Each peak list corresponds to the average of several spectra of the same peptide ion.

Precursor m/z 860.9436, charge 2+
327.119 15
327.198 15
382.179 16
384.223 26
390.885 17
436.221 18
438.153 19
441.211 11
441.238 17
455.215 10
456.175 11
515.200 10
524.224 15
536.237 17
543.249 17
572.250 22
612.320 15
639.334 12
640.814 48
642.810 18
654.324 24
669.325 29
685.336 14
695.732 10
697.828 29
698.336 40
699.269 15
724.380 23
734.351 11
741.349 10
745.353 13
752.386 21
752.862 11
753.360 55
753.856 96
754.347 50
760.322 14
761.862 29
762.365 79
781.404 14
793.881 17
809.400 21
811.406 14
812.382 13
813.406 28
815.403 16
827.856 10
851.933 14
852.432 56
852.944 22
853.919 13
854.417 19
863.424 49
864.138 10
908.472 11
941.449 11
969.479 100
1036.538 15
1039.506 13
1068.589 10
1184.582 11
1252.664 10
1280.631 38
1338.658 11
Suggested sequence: VVQGGPDVGVQLMEHR
Confidence: high, 99%
Chemical formula: C73H121N23O23S
Matched intensity: 61%
Residues whose order the peaks leave open: P6-V8, E14-R16
Peaks accounted for:
327.198 b(3)
384.223 b(4)
441.211 y(3)
441.238 b(5)
572.250 y(4)
640.814 y(11)++
669.325 y(12)++
685.336 y(5)
697.828 y(13)++
698.336 y(13)++ iso1
724.380 a(8)
734.351 b(8)-H2O
752.386 b(8)
752.862 y(14)-H2O++
753.360 y(14)-NH3++
753.856 y(14)-NH3++ iso1
754.347 y(14)-NH3++ iso2
761.862 y(14)++
781.404 a(9)
809.400 b(9)
811.406 y(15)++
813.406 y(6)
851.933 precursor-H2O++
852.432 precursor-NH3++
852.944 precursor-NH3++ iso1
908.472 b(10)
969.479 y(8)
1036.538 b(11)
1252.664 a(13)
1280.631 b(13)

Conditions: Species sampled: Zea mays. Which fragmentation method? CID.